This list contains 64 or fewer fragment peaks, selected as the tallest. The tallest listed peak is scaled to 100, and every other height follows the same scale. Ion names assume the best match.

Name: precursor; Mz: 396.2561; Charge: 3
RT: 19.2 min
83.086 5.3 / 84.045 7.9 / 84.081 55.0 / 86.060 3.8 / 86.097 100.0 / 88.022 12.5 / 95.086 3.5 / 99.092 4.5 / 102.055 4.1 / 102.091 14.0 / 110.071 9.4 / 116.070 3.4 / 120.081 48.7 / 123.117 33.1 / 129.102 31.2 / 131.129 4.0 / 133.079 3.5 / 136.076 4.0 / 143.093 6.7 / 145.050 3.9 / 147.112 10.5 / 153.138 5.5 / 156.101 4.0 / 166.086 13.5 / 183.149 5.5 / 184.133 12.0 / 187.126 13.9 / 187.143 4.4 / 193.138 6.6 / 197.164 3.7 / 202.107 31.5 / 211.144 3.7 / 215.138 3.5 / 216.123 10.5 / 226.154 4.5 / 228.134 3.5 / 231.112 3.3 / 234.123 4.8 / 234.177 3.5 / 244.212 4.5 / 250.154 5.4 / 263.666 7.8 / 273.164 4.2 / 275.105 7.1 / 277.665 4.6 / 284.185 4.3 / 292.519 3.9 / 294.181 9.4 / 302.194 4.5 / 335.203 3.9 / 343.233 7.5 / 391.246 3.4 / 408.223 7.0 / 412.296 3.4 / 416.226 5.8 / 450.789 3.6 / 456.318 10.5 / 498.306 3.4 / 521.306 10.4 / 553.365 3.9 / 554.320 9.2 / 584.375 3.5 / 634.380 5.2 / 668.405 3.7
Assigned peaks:
m/z 86.097: imm. L/I
m/z 84.081: imm. K-17
m/z 120.081: imm. F
m/z 129.102: y1-18
m/z 456.318: b4
m/z 147.112: y1
m/z 521.306: y4
m/z 294.181: y2
m/z 343.233: b3
m/z 408.223: y3
m/z 553.365: b5
Likeliest peptide: KTILPLINFK
Conf.: high, 95%
Elemental formula: C58H99N13O13; Precursor mass error: -1.7 ppm; Matched intensity: 45%; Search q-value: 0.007; Protein's organism: Homo sapiens; Precursor neutral mass: 1185.746 Da

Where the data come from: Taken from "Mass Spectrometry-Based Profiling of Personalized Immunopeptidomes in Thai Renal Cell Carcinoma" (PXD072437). Biological source: Homo sapiens. The sample: material: kidney tumour tissue; clinical group: renal cell carcinoma; extract: HLA class I immunopeptides (W6/32 immunoprecipitation); fraction: 8. Protease digestion: not performed. Measured on Q Exactive HF.